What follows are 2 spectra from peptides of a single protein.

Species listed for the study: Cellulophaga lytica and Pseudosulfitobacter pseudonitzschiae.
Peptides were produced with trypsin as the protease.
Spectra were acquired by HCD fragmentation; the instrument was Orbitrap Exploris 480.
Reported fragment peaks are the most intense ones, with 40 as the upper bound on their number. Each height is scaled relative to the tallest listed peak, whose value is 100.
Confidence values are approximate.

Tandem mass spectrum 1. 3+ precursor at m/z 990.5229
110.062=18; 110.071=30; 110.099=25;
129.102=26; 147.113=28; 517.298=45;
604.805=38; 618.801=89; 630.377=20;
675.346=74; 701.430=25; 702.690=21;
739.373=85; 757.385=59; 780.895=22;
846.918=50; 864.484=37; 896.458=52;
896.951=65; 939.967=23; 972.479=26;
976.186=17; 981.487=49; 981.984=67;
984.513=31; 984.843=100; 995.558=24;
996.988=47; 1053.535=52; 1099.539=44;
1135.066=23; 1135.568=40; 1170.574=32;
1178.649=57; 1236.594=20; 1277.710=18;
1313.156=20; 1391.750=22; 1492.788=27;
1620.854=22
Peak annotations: y1 (147.11), y5 (517.30), y6 (630.38), y8 (864.48), y11 (1178.65), y12 (1277.71), y13 (1391.75), y14 (1492.79), y15 (1620.85), b7 (757.39), b10 (1099.54), b11 (1236.59), b11++ (618.80), b12++ (675.35), b13++ (739.37), b15++ (846.92), b16++ (896.46), b17++ (939.97), b18++ (996.99), b19++ (1053.54), b20++ (1135.07), b21++ (1170.57), b24++ (1313.16), y1-H2O (129.10), b14-H2O++ (780.90), prec-H2O+++ (984.51), prec-NH3+++ (984.84), imm(H) (110.07), b20++ 13C (1135.57)
Potential peptides:
- TDRGLVDVNEHLQTNVSNIYAIGDVVK (prob. 99%)

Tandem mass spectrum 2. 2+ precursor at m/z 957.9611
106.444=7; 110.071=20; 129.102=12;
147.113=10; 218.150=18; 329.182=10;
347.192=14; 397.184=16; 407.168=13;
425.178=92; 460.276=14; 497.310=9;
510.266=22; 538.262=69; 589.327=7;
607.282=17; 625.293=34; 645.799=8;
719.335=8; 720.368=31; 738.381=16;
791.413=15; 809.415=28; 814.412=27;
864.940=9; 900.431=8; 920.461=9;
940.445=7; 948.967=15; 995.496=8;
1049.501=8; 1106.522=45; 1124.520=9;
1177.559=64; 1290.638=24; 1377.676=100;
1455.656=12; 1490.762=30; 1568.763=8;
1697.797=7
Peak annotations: y1 (147.11), y2 (218.15), y3 (347.19), y4 (460.28), y7 (791.41), y8 (920.46), y9 (1049.50), y10 (1106.52), y11 (1177.56), y12 (1290.64), y13 (1377.68), y14 (1490.76), y15++ (814.41), y16++ (864.94), b4 (425.18), b5 (538.26), b6 (625.29), b7 (738.38), b8 (809.42), b11 (1124.52), b14 (1455.66), b16 (1697.80), y1-H2O (129.10), y3-H2O (329.18), b4-H2O (407.17), b6-H2O (607.28), b7-H2O (720.37), b14-H2O++ (719.34), a4 (397.18), a5 (510.27), prec-H2O++ (948.97), imm(H) (110.07)
Potential peptides:
- DATHISIAGEETTEIEAK (prob. 90%)

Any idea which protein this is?
Dihydrolipoyl dehydrogenase (Celly_3023, F0RCV8, Cellulophaga lytica).

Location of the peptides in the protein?
DATHISIAGEETTEIEAK (142-159), TDRGLVDVNEHLQTNVSNIYAIGDVVK (311-337).

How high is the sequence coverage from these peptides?
45 out of 488 residues (9%).